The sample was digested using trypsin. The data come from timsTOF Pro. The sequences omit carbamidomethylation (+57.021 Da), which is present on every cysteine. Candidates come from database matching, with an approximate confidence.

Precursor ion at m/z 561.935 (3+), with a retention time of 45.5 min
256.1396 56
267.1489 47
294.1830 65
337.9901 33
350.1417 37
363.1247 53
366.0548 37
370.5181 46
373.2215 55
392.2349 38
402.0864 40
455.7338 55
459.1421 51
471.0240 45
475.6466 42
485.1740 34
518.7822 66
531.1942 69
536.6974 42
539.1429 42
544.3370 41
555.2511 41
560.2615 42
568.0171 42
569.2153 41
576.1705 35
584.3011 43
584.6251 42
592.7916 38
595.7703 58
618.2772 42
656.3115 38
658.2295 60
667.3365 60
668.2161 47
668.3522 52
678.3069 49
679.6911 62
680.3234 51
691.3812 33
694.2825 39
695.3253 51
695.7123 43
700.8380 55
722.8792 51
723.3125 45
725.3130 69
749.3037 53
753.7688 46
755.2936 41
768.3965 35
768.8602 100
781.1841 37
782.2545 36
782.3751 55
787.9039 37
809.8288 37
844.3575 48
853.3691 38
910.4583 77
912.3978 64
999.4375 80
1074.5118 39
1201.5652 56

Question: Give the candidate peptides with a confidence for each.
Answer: FFSTQYKDEFPFK
Estimated confidence: secure
Runners-up: n/a

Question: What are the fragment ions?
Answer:
267.1489  a2+
294.1830  y2+
373.2215  y3-H2O+
455.7338  y7++
592.7916  y9-NH3++
667.3365  y5+
695.3253  y11++
768.8602  y12++
782.3751  y6+
910.4583  y7+
999.4375  b8-H2O+
1201.5652  y9+

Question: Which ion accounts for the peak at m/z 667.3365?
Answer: Ion y5+ is the peak at m/z 667.3365: the last 5 residues (EFPFK), charge 1+.

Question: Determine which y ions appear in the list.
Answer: y2, y5, y6, y7, y9, y11 and y12.